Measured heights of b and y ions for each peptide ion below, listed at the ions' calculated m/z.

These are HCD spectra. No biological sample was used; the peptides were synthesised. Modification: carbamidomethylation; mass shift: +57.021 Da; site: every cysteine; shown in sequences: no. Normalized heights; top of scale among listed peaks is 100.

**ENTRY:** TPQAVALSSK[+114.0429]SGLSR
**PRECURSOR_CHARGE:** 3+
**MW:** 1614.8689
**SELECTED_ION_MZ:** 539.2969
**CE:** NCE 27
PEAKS
175.119 5% (y1)
199.108 11% (b2)
262.151 10% (y2)
327.166 3% (b3)
375.235 6% (y3)
381.217 16% (y6++)
398.203 12% (b4)
424.733 26% (y7++)
432.257 35% (y4)
468.249 26% (y8++)
497.272 16% (b5)
519.289 100% (y5)
524.791 8% (y9++)
549.301 3% (b10++)
560.309 11% (y10++)
568.309 26% (b6)
592.817 2% (b11++)
609.844 7% (y11++)
621.328 1% (b12++)
645.362 9% (y12++)
677.870 1% (b13++)
681.393 19% (b7)
709.392 10% (y13++)
757.918 6% (y14++)
761.426 14% (y6)
768.425 8% (b8)
848.458 14% (y7)
855.457 3% (b9)
935.490 18% (y8)
1048.575 3% (y9)
1119.612 4% (y10)
1218.680 1% (y11)
END

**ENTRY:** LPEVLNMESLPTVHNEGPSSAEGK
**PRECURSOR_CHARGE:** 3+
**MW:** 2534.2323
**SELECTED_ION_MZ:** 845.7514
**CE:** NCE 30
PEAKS
147.113 13% (y1)
204.134 57% (y2)
211.144 40% (b2)
333.177 17% (y3)
340.187 90% (b3)
404.214 12% (y4)
439.255 76% (b4)
488.223 3% (y10++)
491.246 11% (y5)
552.339 16% (b5)
556.752 53% (y11++)
606.286 10% (y12++)
666.382 15% (b6)
675.331 19% (y7)
705.336 100% (y14++)
732.352 55% (y8)
761.878 22% (y15++)
797.423 6% (b7)
805.394 36% (y16++)
861.395 37% (y9)
869.916 44% (y17++)
902.451 4% (b16++)
926.465 6% (b8)
935.436 42% (y18++)
975.438 62% (y10)
992.457 63% (y19++)
1013.497 15% (b9)
1049.000 54% (y20++)
1098.534 22% (y21++)
1112.497 63% (y11)
1126.581 6% (b10)
1163.055 14% (y22++)
1211.565 22% (y12)
1312.613 6% (y13)
1409.666 78% (y14)
END

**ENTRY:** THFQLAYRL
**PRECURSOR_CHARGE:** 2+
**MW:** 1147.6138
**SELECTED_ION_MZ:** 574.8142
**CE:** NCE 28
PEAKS
239.114 78% (b2)
288.203 2% (y2)
386.182 21% (b3)
451.266 4% (y3)
509.267 7% (b8++)
514.241 7% (b4)
522.303 14% (y4)
524.290 33% (y8++)
627.325 4% (b5)
635.388 16% (y5)
698.362 3% (b6)
763.446 33% (y6)
910.515 100% (y7)
END

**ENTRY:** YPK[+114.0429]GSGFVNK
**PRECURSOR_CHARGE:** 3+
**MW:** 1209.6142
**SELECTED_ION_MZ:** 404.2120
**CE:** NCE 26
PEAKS
147.113 24% (y1)
180.616 11% (y3++)
252.134 5% (b3++)
254.150 20% (y4++)
261.123 13% (b2)
261.156 64% (y2)
280.645 4% (b4++)
282.661 6% (y5++)
324.161 6% (b5++)
326.177 4% (y6++)
360.224 99% (y3)
475.756 21% (y8++)
503.261 9% (b3)
507.293 28% (y4)
524.283 100% (y9++)
560.283 7% (b4)
564.314 43% (y5)
647.315 22% (b5)
651.346 11% (y6)
704.336 12% (b6)
708.367 37% (y7)
851.405 13% (b7)
950.473 5% (b8)
END

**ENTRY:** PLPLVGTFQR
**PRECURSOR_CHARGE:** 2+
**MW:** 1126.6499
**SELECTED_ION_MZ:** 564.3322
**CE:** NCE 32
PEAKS
175.119 6% (y1)
211.144 62% (b2)
308.197 4% (b3)
421.281 3% (b4)
459.264 58% (y8++)
515.806 3% (y9++)
551.294 4% (y4)
608.315 45% (y5)
707.383 62% (y6)
820.468 21% (y7)
917.520 100% (y8)
1030.604 3% (y9)
END

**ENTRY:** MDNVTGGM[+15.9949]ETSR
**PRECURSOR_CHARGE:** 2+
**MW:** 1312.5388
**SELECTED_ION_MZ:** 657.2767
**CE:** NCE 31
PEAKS
175.119 3% (y1)
247.075 22% (b2)
262.151 3% (y2)
361.118 60% (b3)
363.199 5% (y3)
427.687 3% (y8++)
460.186 10% (b4)
492.241 4% (y4)
561.234 4% (b5)
639.277 3% (y5)
696.298 10% (y6)
753.320 51% (y7)
854.367 100% (y8)
953.436 11% (y9)
1067.479 7% (y10)
1182.505 4% (y11)
END

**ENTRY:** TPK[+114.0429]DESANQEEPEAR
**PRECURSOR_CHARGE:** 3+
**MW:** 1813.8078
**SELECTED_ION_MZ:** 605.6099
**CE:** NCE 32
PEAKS
175.119 6% (y1)
199.108 5% (b2)
236.629 17% (y4++)
246.156 25% (y2)
375.199 6% (y3)
422.196 2% (b7++)
429.701 2% (y7++)
441.246 6% (b3)
472.251 100% (y4)
479.217 8% (b8++)
543.247 7% (b9++)
556.273 4% (b4)
601.294 50% (y5)
607.768 2% (b10++)
672.289 1% (b11++)
685.315 6% (b5)
730.337 52% (y6)
772.347 8% (b6)
843.384 21% (b7)
857.387 1% (y14++)
858.395 13% (y7)
957.427 9% (b8)
972.438 5% (y8)
1085.486 2% (b9)
END

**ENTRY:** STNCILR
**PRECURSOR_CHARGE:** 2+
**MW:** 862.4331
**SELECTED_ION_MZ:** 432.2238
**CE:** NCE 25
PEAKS
175.119 15% (y1)
189.087 28% (b2)
281.163 1% (y4++)
288.203 18% (y2)
338.184 16% (y5++)
388.708 14% (y6++)
401.287 19% (y3)
463.161 3% (b4)
561.318 37% (y4)
675.361 100% (y5)
776.408 4% (y6)
END